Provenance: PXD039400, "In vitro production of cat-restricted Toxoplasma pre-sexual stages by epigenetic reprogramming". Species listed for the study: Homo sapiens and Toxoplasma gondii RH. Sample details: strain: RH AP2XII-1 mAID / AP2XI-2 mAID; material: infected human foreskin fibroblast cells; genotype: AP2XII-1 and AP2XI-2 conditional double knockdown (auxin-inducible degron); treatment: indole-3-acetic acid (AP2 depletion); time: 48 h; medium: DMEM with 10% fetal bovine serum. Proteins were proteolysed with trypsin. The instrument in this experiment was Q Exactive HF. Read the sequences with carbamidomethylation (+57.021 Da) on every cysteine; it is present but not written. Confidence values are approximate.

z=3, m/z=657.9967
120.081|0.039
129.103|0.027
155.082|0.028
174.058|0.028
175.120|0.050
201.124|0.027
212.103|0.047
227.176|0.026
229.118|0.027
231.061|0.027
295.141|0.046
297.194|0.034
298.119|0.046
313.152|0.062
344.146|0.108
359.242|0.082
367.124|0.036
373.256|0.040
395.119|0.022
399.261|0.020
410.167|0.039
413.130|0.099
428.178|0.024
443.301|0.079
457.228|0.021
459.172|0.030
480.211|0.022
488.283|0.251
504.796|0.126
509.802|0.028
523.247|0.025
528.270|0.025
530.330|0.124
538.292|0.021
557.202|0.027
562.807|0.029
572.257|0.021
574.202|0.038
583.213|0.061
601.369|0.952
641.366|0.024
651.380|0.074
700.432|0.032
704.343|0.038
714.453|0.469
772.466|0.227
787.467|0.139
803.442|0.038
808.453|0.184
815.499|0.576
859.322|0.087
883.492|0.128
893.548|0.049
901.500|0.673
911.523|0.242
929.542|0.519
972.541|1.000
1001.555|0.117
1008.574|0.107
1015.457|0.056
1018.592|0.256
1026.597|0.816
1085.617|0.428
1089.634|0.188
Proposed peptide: EADDLDDLLAELESPAKK
Confidence: good
Modified residues: none | Elemental formula: C84H138N20O34 | Monoisotopic mass: 1970.9684 Da | Mass error: -0.1 ppm | Intensity explained: 32% | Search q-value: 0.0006 | Protein match: Eukaryotic translation initiation factor 5B (BN1205_031600, B9QNC2) | Protein positions: 219-236 | Observed mass: 1970.968 Da
What each peak is: 443.301 [y4] | 530.330 [y5] | 772.466 [y7] | 901.500 [y8] | 972.541 [y9] | 1085.617 [y10] | 129.103 [y1-H2O] | 641.366 [y6-H2O] | 883.492 [y8-H2O] | 413.130 [b4-H2O] | 297.194 [int PAK] | 344.146 [int DDL] | 457.228 [int LDDL] | 459.172 [int DDLD]